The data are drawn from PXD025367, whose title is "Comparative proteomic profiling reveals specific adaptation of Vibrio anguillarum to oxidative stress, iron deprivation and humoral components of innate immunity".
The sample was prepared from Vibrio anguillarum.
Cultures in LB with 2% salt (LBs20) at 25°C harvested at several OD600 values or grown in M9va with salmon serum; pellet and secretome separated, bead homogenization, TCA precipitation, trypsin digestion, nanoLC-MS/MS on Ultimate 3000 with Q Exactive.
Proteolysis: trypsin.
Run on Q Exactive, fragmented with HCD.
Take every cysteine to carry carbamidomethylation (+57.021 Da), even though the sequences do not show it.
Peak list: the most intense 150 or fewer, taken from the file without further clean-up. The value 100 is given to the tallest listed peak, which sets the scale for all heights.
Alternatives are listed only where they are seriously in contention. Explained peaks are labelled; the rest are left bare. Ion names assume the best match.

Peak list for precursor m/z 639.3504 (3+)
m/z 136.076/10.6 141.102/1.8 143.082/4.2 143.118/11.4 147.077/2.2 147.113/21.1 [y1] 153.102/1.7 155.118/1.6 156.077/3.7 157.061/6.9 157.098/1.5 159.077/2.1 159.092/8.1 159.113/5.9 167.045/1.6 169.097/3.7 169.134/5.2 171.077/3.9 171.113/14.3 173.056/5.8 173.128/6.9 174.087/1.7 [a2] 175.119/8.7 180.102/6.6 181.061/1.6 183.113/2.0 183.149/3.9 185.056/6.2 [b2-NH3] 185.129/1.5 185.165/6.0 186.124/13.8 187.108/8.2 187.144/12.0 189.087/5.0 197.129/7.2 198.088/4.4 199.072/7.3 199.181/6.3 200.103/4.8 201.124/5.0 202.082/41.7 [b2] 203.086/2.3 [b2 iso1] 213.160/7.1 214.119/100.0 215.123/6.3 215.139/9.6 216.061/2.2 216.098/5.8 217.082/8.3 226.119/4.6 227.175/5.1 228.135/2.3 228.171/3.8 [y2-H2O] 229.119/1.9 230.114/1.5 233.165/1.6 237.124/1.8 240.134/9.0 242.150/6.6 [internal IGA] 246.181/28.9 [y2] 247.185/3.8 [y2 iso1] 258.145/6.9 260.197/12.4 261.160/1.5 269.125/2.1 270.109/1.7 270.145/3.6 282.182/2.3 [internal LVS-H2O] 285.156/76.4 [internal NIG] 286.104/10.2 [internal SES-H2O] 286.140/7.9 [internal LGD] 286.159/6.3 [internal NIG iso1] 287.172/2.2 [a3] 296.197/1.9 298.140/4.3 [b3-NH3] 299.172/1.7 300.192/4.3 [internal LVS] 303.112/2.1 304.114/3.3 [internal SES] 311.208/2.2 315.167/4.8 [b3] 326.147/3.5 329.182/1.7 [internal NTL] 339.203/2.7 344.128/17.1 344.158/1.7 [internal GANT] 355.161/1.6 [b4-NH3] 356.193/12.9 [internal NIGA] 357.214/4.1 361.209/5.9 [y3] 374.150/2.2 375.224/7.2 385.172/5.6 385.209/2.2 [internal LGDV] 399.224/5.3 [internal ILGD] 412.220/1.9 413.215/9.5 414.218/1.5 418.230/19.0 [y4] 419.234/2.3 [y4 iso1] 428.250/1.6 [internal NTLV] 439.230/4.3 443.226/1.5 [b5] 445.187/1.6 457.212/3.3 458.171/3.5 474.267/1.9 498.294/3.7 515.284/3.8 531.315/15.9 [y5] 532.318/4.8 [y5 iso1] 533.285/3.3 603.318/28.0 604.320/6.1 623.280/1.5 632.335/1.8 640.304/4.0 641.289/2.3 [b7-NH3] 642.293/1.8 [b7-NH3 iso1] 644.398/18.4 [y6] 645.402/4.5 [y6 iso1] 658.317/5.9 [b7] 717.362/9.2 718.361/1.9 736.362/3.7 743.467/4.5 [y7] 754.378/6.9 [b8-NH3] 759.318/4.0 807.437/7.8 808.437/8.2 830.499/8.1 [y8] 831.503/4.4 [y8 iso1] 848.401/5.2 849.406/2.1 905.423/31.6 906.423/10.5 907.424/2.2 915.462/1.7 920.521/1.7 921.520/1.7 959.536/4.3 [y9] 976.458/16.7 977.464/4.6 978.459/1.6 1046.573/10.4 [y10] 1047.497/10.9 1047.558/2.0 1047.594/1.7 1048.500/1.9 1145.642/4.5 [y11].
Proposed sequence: SNIGANTLVSESVILGDVK, 99%
Modified residues: none; Chemical formula: C82H142N22O30; Mass error: +1.6 ppm; Intensity explained: 37%; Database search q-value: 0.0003; Taxon: Vibrio anguillarum; Measured neutral mass: 1915.029 Da
Likely interfering peptide: VGTVLGYLGLER/2 at m/z 638.87, with b2 157.098; y1 175.119; b3 258.145; b4 357.214; y4 474.267; y7 807.437; y8 920.521